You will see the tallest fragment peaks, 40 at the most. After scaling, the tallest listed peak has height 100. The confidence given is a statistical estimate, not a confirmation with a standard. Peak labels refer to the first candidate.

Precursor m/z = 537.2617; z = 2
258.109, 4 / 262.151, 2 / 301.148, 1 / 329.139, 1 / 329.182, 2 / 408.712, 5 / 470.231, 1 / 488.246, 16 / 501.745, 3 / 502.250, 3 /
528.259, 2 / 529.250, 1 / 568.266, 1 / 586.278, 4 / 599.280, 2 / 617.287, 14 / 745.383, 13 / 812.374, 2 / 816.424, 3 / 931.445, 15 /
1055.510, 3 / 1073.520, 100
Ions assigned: y2 at 262.151, y4 at 488.246, y5 at 617.287, y6 at 745.383, y7 at 816.424, y7++ at 408.712, y8 at 931.445, y9++ at 501.745, b3 at 258.109, b4 at 329.139, b6 at 586.278, b8 at 812.374, y4-H2O at 470.231, y5-H2O at 599.280, b6-H2O at 568.266, a4 at 301.148, precursor-H2O++ at 528.259, precursor at 1073.520, internal AKE at 329.182
Match: AADAKEPESR, probability 0.99
Theoretical neutral mass: 1072.5149 Da
Share of listed intensity explained: 96%
Backbone bonds with an ion: 7 of 9
Order taken from the database: P7-E8, S9-R10

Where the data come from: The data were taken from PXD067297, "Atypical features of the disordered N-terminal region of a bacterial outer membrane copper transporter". Biological source: Caulobacter vibrioides NA1000. Experimental condition: strain: NA1000; medium: PYE. Enzyme: trypsin. Data acquired on timsTOF Pro.